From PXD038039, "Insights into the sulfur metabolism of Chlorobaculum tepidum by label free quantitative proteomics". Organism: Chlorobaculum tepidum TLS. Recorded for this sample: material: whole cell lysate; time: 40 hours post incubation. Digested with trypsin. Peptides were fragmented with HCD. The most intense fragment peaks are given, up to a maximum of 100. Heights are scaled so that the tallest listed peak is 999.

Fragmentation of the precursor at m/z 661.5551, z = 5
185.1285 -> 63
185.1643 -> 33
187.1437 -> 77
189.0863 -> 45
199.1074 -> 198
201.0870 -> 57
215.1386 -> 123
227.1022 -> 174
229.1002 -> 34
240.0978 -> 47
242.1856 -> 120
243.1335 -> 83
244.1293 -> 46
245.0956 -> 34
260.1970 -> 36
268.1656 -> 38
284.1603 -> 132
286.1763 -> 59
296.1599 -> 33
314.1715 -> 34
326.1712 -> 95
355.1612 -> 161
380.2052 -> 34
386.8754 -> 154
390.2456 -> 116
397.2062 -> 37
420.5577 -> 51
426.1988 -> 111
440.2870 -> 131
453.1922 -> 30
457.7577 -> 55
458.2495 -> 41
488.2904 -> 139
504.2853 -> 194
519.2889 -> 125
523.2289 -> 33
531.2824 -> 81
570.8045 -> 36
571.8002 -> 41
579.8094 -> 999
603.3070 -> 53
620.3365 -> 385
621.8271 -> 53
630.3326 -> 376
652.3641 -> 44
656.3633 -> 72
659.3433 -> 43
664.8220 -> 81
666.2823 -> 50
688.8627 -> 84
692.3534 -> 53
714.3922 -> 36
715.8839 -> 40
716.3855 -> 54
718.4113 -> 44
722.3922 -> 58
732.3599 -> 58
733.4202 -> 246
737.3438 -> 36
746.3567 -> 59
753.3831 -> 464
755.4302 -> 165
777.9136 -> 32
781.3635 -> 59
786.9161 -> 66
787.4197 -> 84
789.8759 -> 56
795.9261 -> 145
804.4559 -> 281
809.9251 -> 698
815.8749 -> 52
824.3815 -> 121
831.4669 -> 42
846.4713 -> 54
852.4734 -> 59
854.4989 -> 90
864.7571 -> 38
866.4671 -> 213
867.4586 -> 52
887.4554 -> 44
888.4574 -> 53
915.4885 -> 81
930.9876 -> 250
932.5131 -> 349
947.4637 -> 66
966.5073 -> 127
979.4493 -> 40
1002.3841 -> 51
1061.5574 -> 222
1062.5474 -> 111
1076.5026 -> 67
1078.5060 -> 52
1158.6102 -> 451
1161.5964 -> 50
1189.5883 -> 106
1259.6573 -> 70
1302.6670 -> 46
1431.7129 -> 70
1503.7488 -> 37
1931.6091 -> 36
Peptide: TSIKPEVVVGNHDELLEALTPEQAITESKR (firm)
Bonds covered: 19 of 29 | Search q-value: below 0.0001 | Protein: Iron-sulfur cluster-binding protein, gltD family (CT2247, Q8KAB6) | Precursor neutral mass: 3302.739 Da
What each peak is:
y3+ +SKR: 390.2456
y4+ +E: 519.2889
y5+ +T: 620.3365
y6+ +I: 733.4202
y7+ +A: 804.4559
y8+ +Q: 932.5131
y9+ +E: 1061.5574
y9++: 531.2824
y10+ +P: 1158.6102
y10++: 579.8094
y10+++: 386.8754
y11+ +T: 1259.6573
y11++: 630.3326
y11+++: 420.5577
y12+++ +L: 458.2495
y13++ +A: 722.3922
y14++ +E: 786.9161
b2+ +TS: 189.0863
b6+: 656.3633
b7+ +V: 755.4302
b8+ +V: 854.4989
b13++: 688.8627
b14++ +E: 753.3831
b15++ +L: 809.9251
b16++ +L: 866.4671
b17++ +E: 930.9876
b18++ +A: 966.5073
y5-NH3+: 603.3070
y8-NH3+: 915.4885
y8-H2O++: 457.7577
y10-H2O++: 570.8045
y14-H2O++: 777.9136
b3-H2O+: 284.1603
internal AL: 185.1285
internal LT-CO: 187.1437
internal TP: 199.1074
internal EA: 201.0870
internal LT: 215.1386
internal PE: 227.1022
internal IK: 242.1856
internal EL: 243.1335
internal ALT-H2O: 268.1656
internal ALT: 286.1763
internal LEA-H2O: 296.1599
internal LEA: 314.1715
internal PEV: 326.1712
internal PEQ: 355.1612
internal PEQA: 426.1988
y14++ M+1: 787.4197